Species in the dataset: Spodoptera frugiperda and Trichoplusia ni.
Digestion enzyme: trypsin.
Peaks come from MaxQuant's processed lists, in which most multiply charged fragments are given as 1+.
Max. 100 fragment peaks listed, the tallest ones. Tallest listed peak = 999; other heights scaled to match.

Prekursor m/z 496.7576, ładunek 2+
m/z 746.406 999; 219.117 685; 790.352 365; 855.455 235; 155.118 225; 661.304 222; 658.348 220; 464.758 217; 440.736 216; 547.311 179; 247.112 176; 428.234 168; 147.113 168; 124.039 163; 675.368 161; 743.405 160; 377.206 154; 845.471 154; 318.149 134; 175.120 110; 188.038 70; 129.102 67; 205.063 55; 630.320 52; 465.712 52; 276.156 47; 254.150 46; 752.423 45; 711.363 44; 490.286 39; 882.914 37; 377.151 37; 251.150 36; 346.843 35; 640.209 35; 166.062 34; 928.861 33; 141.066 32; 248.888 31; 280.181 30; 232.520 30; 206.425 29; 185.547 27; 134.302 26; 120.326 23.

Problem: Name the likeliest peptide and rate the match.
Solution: M[+15.9949]VAQGLTEK - near certain

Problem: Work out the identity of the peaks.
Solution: 147.113 y1+ | 276.156 y2+ | 377.206 y3+ | 490.286 y4+ | 547.311 y5+ | 675.368 y6+ | 746.406 y7+ | 845.471 y8+ | 247.112 b2+ | 318.149 b3+ | 129.102 y1-H2O+ | 658.348 y6-NH3+ | 254.150 b3-CH4SO+ | 219.117 a2+ | 464.758 precursor-CH4SO++

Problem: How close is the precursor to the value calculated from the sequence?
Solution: Calculated m/z 496.7577 implies an error of -0.2 ppm.

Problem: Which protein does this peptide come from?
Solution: ATP-binding cassette sub-family F member 2 (SFRICE_012479, A0A2H1VII9, Spodoptera frugiperda), residues 364 to 372; it is shared, with other genes numbering 2.

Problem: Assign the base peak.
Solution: The ion y7+ gives the peak at m/z 746.406; it corresponds to the last 7 residues (AQGLTEK), charge 1+.